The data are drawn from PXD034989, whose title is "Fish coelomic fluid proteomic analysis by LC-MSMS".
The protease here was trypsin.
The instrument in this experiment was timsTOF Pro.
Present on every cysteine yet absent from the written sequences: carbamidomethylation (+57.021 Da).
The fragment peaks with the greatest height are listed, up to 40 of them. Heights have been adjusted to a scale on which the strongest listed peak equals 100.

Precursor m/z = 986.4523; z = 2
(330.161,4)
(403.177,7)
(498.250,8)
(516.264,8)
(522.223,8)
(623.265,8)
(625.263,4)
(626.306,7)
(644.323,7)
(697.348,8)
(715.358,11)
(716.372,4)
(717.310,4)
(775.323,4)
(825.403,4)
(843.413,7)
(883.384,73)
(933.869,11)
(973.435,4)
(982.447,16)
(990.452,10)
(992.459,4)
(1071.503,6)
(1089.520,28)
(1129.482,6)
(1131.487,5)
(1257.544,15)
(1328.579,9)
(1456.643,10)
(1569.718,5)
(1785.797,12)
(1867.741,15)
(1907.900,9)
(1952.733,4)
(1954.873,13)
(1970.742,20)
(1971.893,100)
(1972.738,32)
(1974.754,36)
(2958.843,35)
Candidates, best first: {"SVSELQAQM(ox)VPYTDEMK": "confident"}
Matched intensity: 65% | Backbone bonds with an ion: 10 of 16 | Protein match: Apolipoprotein A-IV (LOC116047179, A0A8C9X325)
Assigned peaks: 403.177 b4; 498.250 b5-H2O; 516.264 b5; 522.223 y4; 623.265 y5; 626.306 b6-H2O; 644.323 b6; 697.348 b7-H2O; 715.358 b7; 825.403 b8-H2O; 843.413 b8; 883.384 y7; 973.435 b9-NH3; 982.447 y8; 990.452 b9; 1071.503 b10-H2O; 1089.520 b10; 1129.482 y9; 1257.544 y10; 1328.579 y11; 1456.643 y12; 1569.718 y13; 1785.797 y15; 1971.893 parent